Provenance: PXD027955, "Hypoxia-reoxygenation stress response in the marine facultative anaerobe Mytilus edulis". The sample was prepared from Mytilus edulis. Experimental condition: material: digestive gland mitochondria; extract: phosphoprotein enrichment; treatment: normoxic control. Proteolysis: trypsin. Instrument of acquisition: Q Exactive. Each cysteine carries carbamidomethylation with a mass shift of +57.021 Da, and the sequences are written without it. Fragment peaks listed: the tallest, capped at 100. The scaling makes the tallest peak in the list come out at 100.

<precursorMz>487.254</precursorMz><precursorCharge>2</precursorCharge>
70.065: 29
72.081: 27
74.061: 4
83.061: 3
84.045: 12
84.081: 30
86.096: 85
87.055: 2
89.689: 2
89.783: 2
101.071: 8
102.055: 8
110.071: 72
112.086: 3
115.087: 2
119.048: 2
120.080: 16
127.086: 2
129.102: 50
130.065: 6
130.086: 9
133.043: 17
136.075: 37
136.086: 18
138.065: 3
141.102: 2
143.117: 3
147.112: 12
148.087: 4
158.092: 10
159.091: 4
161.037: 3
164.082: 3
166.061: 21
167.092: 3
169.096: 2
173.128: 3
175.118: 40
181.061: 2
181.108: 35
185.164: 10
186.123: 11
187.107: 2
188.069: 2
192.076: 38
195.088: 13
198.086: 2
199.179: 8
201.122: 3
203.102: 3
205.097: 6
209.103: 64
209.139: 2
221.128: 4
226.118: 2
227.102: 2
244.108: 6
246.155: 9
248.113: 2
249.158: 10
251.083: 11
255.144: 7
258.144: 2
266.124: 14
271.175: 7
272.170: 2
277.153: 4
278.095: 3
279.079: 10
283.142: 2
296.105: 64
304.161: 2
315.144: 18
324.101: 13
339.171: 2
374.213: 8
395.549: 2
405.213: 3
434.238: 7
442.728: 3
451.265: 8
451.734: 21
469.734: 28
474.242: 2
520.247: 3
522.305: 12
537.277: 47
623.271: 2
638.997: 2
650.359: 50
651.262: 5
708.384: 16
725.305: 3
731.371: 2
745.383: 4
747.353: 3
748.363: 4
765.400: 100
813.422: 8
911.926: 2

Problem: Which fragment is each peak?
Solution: imm. L/I = 86.096, imm. H = 110.071, imm. R-NH3 = 112.086, imm. Y = 136.075, y1-NH3 = 158.092, imm. W = 159.091, int HG-CO = 167.092, y1 = 175.118, a2 = 181.108, int HG = 195.088, b2 = 209.103, int GW = 244.108, b3-H2O = 248.113, int YI-CO = 249.158, b3 = 266.124, y2-NH3 = 271.175, int YI = 277.153, int GWA = 315.144, y3-NH3 = 434.238, y3 = 451.265, y7++ = 451.734, y4 = 522.305, y5 = 708.384, y6 = 765.400

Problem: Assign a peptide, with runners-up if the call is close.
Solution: {"AHGWAYIR": 0.99}

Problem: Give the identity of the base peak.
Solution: m/z 765.400, ion y6, the last 6 residues (GWAYIR), charge 1+.

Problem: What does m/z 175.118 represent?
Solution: m/z 175.118, ion y1, the last residue (R), charge 1+.

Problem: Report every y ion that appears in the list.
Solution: y1, y3, y4, y5, y6 and y7.